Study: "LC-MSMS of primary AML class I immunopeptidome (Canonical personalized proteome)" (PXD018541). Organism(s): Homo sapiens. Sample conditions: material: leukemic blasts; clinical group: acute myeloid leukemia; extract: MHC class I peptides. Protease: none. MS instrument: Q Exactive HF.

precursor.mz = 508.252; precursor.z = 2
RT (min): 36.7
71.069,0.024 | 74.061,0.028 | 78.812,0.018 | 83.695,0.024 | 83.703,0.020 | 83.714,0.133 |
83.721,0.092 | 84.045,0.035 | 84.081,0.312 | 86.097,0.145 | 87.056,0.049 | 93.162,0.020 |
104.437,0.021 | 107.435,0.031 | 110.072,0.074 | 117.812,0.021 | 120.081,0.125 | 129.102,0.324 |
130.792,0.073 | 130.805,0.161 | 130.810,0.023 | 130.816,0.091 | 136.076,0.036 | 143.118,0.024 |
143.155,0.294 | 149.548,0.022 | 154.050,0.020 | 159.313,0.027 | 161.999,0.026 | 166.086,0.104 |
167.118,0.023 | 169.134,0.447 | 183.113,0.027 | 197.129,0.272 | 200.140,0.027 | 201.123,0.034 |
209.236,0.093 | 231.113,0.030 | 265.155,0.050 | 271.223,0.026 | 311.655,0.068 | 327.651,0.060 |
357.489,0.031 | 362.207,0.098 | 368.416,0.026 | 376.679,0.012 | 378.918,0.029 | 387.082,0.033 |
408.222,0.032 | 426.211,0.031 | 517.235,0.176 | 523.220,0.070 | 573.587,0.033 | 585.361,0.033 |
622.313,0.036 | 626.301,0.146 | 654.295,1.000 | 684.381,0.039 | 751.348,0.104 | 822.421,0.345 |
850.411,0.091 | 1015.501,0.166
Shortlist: {"SSARDHPVF": "98%"}
Modifications: none | Molecular formula: C44H66N14O14 | Calculated mass: 1014.4883 Da | Species: Homo sapiens | Measured neutral mass: 1014.489 Da
Explained peaks:
71.069,0.024 (none) | 74.061,0.028 (none) | 78.812,0.018 (none) | 83.695,0.024 (none) | 83.703,0.020 (none) | 83.714,0.133 (none) |
83.721,0.092 (none) | 84.045,0.035 (none) | 84.081,0.312 (none) | 86.097,0.145 (none) | 87.056,0.049 (none) | 93.162,0.020 (none) |
104.437,0.021 (none) | 107.435,0.031 (none) | 110.072,0.074 (imm H) | 117.812,0.021 (none) | 120.081,0.125 (imm F) | 129.102,0.324 (none) |
130.792,0.073 (none) | 130.805,0.161 (none) | 130.810,0.023 (none) | 130.816,0.091 (none) | 136.076,0.036 (none) | 143.118,0.024 (none) |
143.155,0.294 (none) | 149.548,0.022 (none) | 154.050,0.020 (none) | 159.313,0.027 (none) | 161.999,0.026 (none) | 166.086,0.104 (y1) |
167.118,0.023 (none) | 169.134,0.447 (none) | 183.113,0.027 (none) | 197.129,0.272 (none) | 200.140,0.027 (none) | 201.123,0.034 (none) |
209.236,0.093 (none) | 231.113,0.030 (none) | 265.155,0.050 (y2) | 271.223,0.026 (none) | 311.655,0.068 (none) | 327.651,0.060 (b6++) |
357.489,0.031 (none) | 362.207,0.098 (y3) | 368.416,0.026 (none) | 376.679,0.012 (none) | 378.918,0.029 (none) | 387.082,0.033 (none) |
408.222,0.032 (none) | 426.211,0.031 (none) | 517.235,0.176 (b5) | 523.220,0.070 (none) | 573.587,0.033 (none) | 585.361,0.033 (none) |
622.313,0.036 (none) | 626.301,0.146 (a6) | 654.295,1.000 (b6) | 684.381,0.039 (none) | 751.348,0.104 (b7) | 822.421,0.345 (a8) |
850.411,0.091 (b8) | 1015.501,0.166 (precursor)